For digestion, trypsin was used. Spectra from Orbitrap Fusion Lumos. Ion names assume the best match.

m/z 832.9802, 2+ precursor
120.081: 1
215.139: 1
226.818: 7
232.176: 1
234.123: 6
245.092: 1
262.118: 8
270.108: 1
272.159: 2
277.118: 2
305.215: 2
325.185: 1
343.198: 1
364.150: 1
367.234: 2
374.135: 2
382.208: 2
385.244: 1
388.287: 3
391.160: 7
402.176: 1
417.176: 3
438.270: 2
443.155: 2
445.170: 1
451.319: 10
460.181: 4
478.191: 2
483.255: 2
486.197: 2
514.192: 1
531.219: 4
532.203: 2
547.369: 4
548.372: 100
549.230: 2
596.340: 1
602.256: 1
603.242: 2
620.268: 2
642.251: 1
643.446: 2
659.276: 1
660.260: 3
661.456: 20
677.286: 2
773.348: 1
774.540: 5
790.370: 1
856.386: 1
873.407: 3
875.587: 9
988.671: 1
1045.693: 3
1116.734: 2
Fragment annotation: 451.319 = y1; 548.372 = y2; 661.456 = y3; 774.540 = y4; 875.587 = y5; 988.671 = y6; 1045.693 = y7; 1116.734 = y8; 262.118 = b2; 391.160 = b3; 478.191 = b4; 549.230 = b5; 620.268 = b6; 677.286 = b7; 790.370 = b8; 643.446 = y3-H2O; 245.092 = b2-NH3; 374.135 = b3-NH3; 460.181 = b4-H2O; 531.219 = b5-H2O; 532.203 = b5-NH3; 602.256 = b6-H2O; 603.242 = b6-NH3; 659.276 = b7-H2O; 660.260 = b7-NH3; 773.348 = b8-NH3; 873.407 = b9-H2O; 234.123 = a2; 215.139 = internal LT; 272.159 = internal GLT; 277.118 = internal FE; 343.198 = internal AGLT; 364.150 = internal FES; 385.244 = internal GLTI; 120.081 = imm(F); 305.215 = intact tag
Hits:
1) NFESAAGLTIIPK(tmtpro) | secure
Elemental formula: C70[13C]7H126N16[15N]2O22
Calculated monoisotopic mass: 1663.9470 Da
Matched intensity: 85%
Cleavages seen: 11 of 12
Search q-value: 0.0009
Protein match: ABC-type Dipeptide transport protein, periplasmic (dppA, Q6MQU9)
Organism: Bdellovibrio bacteriovorus
Measured neutral mass: 1663.946 Da
Stretches of unproven order: N1-F2